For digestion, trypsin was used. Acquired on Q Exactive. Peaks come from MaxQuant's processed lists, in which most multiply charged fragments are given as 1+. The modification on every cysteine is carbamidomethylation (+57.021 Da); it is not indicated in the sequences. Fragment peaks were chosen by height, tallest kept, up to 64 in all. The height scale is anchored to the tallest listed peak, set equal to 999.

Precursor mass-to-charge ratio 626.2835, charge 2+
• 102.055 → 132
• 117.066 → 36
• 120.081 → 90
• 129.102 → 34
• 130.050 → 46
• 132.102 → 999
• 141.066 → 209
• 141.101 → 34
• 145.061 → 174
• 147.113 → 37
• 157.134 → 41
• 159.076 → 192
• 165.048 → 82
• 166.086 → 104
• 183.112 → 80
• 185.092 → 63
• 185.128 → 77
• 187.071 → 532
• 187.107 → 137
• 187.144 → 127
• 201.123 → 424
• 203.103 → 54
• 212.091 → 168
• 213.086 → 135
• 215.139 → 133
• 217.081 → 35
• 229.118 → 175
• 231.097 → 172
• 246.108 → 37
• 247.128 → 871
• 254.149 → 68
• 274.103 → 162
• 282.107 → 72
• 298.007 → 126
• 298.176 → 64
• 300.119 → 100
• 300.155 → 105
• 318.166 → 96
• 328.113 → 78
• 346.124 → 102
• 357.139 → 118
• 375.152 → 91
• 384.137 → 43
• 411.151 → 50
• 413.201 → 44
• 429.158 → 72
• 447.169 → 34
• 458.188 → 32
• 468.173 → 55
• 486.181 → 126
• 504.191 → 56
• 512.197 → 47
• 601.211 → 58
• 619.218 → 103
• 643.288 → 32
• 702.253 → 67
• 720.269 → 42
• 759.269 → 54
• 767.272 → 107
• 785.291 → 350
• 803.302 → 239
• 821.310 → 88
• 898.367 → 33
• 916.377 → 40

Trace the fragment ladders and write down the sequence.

The precursor ion (m/z 626.2835, charge 2+) has a neutral mass of 1250.552 Da.

y ladder, read from the C-terminal end, beginning with water plus a proton (19.018):
y1 132.102: +113.084 = L/I
y2 247.128: +115.026 = D
y3 318.166: +71.038 = A
Going from the last y ion to the whole peptide (MH+): 933.39 = a stretch of undetermined residues

b series (read from the N-terminus; start 1.007, a proton):
b2 145.061: +144.054 = a gap, perhaps G + S
b3 274.103: +129.042 = E
b4 375.152: +101.049 = T
b5 504.191: +129.039 = E
b6 619.218: +115.027 = D
b7 720.269: +101.051 = T
b8 821.310: +101.041 = T

Across the two ladders, b 821.310 to the complement of y 318.166: 113.09 = L/I

So far the sequence reads {144.054}ETEDTTLADL, with masses in place of the unread parts. Read L as L or I.

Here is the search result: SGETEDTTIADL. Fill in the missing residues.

- SG: calculated 144.053, observed 144.054
The whole peptide comes to 1250.551 Da, against 1250.552 measured.

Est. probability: 99%
Fragment matches: {"E immonium": 102.06, "a2": 117.07, "y1": 132.10, "b2": 145.06, "int IA-CO": 157.13, "int GE-CO": 159.08, "int TT-H2O": 185.09, "int IA": 185.13, "int GE": 187.07, "int TI-CO": 187.14, "int TT": 203.10, "int ET-H2O": 213.09, "int TI": 215.14, "int DT": 217.08, "y2-H2O": 229.12, "int ET": 231.10, "a3": 246.11, "y2": 247.13, "b3": 274.10, "y3-H2O": 300.16, "y3": 318.17, "int TED-H2O": 328.11, "int TED": 346.12, "b4-H2O": 357.14, "b4": 375.15, "int TEDT": 447.17, "b5-H2O": 486.18, "b5": 504.19, "b6-H2O": 601.21, "b6": 619.22, "b7-H2O": 702.25, "b7": 720.27, "b8-H2O": 803.30, "b8": 821.31, "b9-H2O": 916.38}